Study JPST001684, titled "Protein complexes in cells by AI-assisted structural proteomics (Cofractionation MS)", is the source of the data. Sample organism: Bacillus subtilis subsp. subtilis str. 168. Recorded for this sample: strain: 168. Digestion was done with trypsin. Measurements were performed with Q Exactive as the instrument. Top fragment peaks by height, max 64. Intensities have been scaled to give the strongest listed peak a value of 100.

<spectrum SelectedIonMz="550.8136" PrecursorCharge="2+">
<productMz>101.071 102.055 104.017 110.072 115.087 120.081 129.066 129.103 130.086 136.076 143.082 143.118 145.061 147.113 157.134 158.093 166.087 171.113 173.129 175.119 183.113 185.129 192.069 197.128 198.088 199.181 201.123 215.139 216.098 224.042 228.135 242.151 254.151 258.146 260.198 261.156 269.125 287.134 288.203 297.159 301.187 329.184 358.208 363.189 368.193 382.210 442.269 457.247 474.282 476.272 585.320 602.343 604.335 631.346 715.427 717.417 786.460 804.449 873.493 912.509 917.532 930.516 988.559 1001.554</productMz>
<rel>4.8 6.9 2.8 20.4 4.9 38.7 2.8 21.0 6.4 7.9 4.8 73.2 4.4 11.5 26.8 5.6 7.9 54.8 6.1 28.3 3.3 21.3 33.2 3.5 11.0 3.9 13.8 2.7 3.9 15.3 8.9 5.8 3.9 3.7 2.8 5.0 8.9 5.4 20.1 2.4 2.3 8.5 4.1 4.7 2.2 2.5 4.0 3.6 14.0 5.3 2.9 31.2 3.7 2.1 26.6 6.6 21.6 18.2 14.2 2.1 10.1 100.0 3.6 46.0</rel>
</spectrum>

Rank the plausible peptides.
VAGSAIQWLR (0.99)

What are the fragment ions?
101.071 immonium Q, 129.066 int AG, 143.118 a2, 145.061 int GS, 157.134 int AI-CO, 158.093 y1-NH3, 171.113 b2, 175.119 y1, 185.129 int AI, 198.088 int AGS-H2O, 216.098 int AGS, 228.135 b3, 242.151 int IQ, 287.134 int AGSA, 288.203 y2, 297.159 b4-H2O, 329.184 int GSAI, 368.193 b5-H2O, 474.282 y3, 585.320 y4-NH3, 602.343 y4, 715.427 y5, 786.460 y6, 873.493 y7, 912.509 y8-H2O, 930.516 y8, 1001.554 y9

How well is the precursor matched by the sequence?
Theory gives m/z 550.8142; the error is then -1.1 ppm.

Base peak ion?
What appears at m/z 930.516 is y8, namely the last 8 residues (GSAIQWLR), charge 1+.